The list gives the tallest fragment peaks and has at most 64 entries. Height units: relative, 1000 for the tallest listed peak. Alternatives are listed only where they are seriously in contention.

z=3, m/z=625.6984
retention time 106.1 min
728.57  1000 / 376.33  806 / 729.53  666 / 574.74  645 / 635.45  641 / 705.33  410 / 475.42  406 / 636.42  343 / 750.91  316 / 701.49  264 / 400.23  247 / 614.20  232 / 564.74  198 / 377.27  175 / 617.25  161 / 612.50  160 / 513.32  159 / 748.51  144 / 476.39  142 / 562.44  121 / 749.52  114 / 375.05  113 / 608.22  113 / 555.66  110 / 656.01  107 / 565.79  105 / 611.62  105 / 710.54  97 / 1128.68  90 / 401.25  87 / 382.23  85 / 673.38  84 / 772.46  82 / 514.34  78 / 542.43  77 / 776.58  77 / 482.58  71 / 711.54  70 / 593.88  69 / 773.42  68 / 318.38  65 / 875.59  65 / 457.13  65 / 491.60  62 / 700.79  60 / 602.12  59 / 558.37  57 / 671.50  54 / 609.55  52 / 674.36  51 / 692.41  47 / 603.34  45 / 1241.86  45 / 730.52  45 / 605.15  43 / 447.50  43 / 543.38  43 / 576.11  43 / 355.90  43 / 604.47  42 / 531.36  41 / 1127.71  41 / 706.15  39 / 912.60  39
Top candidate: (tmt)-QLASVPSSQLC(cam)VK(tmt), probability 0.99
Elemental formula: C76[13C]8H145N19[15N]2O24S; Theoretical neutral mass: 1874.0701 Da; Bond coverage: 7 of 12; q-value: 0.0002; From protein: Probable E3 ubiquitin-protein ligase HECTD4 (HECTD4, Q9Y4D8); Organism: Homo sapiens; Precursor neutral mass: 1874.073 Da; Order taken from the database: Q1-A3, S4-V5, P6-S7, S8-Q9
Matched peaks:
318.38 → y3²⁺
375.05 → y4²⁺
376.33 → y1
377.27 → y1 13C
475.42 → y2
476.39 → y2 13C
482.58 → y6²⁺
542.43 → b3
555.66 → b9-H2O²⁺
564.74 → b9²⁺
574.74 → y8²⁺
635.45 → y3
636.42 → y3 13C
710.54 → b5-H2O
728.57 → b5
748.51 → y4
912.60 → b7
1127.71 → b9

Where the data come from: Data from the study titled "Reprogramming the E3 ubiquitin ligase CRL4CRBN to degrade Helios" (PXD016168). The sample under study is from Homo sapiens. The sample was digested using trypsin. Tandem mass spectra were obtained on Orbitrap Fusion Lumos by means of CID fragmentation. Expect fragment mass errors of up to 0.5 m/z.